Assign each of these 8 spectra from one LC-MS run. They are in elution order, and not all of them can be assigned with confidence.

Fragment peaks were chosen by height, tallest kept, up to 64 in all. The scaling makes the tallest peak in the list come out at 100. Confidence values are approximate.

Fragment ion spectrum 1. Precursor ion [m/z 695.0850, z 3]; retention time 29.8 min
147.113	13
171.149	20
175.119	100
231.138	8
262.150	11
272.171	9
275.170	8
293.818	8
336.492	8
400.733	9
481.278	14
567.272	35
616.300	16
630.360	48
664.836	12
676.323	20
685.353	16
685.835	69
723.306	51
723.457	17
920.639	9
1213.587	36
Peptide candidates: unidentified
Precursor neutral mass: 2082.233 Da

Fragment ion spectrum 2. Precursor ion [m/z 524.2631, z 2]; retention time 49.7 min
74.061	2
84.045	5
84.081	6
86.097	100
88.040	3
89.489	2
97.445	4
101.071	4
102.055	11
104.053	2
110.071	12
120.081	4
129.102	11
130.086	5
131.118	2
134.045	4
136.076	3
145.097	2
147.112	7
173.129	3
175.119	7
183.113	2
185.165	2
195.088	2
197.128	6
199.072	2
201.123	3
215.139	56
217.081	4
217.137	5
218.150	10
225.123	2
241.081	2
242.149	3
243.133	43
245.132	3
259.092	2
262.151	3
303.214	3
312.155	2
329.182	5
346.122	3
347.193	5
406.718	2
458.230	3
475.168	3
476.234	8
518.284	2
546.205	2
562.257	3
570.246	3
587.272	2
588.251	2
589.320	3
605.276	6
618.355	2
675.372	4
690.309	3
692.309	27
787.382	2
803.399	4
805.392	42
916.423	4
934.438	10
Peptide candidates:
1) LTVEEEEAK - confident
Intensity explained: 54%; Protein match: Sodium/calcium exchanger 3 (Slc8a3, S4R2P9); Precursor neutral mass: 1046.512 Da
Annotated peaks: 74.06 is imm. T; 84.05 is imm. E-H2O; 84.08 is imm. K-NH3; 86.10 is imm. L/I; 102.06 is imm. E; 129.10 is y1-H2O; 130.09 is y1-NH3; 147.11 is y1; 197.13 is b2-H2O; 201.12 is y2-NH3; 215.14 is b2; 218.15 is y2; 241.08 is internal EE-H2O; 259.09 is internal EE; 329.18 is y3-H2O; 347.19 is y3; 458.23 is y4-H2O; 476.23 is y4; 587.27 is y5-H2O; 588.25 is y5-NH3; 605.28 is y5; 916.42 is y8-H2O; 934.44 is y8

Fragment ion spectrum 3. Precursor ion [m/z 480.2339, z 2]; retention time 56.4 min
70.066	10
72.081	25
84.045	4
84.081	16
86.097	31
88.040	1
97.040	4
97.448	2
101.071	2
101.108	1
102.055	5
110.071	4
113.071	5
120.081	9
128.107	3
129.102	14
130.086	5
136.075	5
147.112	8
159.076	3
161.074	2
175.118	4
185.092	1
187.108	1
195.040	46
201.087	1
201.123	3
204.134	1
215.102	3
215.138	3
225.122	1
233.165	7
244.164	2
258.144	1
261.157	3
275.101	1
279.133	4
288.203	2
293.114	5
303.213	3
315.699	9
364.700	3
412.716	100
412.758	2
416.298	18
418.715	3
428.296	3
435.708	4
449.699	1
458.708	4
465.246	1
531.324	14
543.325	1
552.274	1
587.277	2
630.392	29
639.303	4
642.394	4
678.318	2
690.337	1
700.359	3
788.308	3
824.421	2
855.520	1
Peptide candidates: unknown
Precursor neutral mass: 958.453 Da

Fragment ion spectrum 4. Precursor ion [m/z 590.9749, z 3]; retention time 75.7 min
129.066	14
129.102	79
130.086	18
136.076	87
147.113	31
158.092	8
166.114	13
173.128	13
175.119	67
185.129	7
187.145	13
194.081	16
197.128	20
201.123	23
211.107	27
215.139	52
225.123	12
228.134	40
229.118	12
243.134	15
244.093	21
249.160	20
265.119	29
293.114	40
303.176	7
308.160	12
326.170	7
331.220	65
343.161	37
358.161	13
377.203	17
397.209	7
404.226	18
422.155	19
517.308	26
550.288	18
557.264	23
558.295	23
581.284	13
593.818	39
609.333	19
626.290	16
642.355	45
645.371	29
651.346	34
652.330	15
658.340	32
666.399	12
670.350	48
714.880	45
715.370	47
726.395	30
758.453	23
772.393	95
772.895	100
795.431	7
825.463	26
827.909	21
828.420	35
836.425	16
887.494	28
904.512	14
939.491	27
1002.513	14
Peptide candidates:
1) VQDLEAAQALAQSDRR - confident
Intensity explained: 36%; Protein match: Unconventional myosin-Vb (Myo5b, P21271); Precursor neutral mass: 1769.903 Da
Annotated peaks: 158.09 is y1-NH3; 166.11 is y2 2+; 175.12 is y1; 211.11 is b2-NH3; 228.13 is b2; 331.22 is y2; 343.16 is b3; 358.16 is internal DLE; 558.30 is y10 2+; 593.82 is y11 2+; 658.34 is y12 2+; 714.88 is y13 2+; 772.39 is y14 2+; 772.90 is y14 2+ 13C; 827.91 is y15-NH3 2+; 836.43 is y15 2+

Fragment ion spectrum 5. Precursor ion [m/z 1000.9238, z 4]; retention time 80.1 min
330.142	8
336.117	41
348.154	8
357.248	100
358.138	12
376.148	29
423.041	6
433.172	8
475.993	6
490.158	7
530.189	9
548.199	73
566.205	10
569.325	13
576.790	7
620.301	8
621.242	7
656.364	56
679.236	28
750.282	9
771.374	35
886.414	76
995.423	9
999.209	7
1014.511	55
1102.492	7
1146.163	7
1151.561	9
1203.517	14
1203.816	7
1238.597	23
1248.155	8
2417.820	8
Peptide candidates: unidentified
Precursor neutral mass: 3999.666 Da

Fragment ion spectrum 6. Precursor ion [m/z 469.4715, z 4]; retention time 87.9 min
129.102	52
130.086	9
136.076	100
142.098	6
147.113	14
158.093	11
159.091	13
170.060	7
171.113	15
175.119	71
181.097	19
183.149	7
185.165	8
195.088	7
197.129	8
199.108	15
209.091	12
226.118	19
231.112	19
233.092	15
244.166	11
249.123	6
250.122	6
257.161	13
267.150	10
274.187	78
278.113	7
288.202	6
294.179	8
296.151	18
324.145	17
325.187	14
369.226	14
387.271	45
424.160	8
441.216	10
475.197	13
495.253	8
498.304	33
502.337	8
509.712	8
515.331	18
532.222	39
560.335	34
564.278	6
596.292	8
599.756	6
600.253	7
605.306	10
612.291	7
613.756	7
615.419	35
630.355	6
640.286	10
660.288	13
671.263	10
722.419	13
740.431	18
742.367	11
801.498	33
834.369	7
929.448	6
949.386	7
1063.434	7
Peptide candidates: not identified
Precursor neutral mass: 1873.857 Da

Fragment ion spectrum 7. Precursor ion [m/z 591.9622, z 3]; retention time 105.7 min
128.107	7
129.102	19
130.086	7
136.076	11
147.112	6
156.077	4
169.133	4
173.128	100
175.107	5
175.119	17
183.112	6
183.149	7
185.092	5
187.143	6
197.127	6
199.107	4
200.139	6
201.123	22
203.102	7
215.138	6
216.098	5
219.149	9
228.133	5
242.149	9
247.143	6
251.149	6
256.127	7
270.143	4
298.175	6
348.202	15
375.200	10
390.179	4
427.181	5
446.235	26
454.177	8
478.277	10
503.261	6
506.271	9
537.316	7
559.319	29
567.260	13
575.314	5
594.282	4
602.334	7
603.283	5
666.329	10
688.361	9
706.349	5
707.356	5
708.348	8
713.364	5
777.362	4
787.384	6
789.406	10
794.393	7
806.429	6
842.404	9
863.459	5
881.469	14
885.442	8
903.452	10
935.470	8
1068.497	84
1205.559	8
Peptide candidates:
1) SLSAPLHPEFEEVYR - fairly confident
Intensity explained: 45%; Protein match: Coiled-coil domain-containing protein 92 (Ccdc92, Q8VDN4); Precursor neutral mass: 1772.865 Da
Annotated peaks: 136.08 is imm. Y; 173.13 is a2; 175.12 is y1; 183.11 is b2-H2O; 201.12 is b2; 251.15 is internal LH; 256.13 is internal SAP; 270.14 is b3-H2O; 348.20 is internal PLH; 594.28 is y9-H2O 2+; 603.28 is y9 2+; 708.35 is y11 2+; 787.38 is y13 2+; 842.40 is y6; 1068.50 is y8; 1205.56 is y9
Probable co-eluting peptide: TTLQVDTLNTELAAER/3 at m/z 592.31, with 203.10 is b2; 375.20 is y3; 446.24 is y4; 559.32 is y5; 688.36 is y6; 789.41 is y7; 903.45 is y8

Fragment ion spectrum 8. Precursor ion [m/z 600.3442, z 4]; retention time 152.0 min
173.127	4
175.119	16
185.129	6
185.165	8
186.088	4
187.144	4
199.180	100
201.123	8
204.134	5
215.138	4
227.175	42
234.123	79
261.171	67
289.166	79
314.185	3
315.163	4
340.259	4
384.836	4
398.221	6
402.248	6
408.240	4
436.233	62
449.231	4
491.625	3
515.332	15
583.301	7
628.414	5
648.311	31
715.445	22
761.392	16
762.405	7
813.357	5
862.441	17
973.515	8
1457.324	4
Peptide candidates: no reliable match
Precursor neutral mass: 2397.348 Da

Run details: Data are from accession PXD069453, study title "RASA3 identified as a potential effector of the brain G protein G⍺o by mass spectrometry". The sample analysed here came from Mus musculus. Recorded for this sample: material: whole brain lysate immunoprecipitate; treatment: control IgG IP; extract: gel plug in-gel tryptic digest. The digestion used trypsin. Tandem mass spectra were obtained on Q Exactive Plus by means of HCD fragmentation.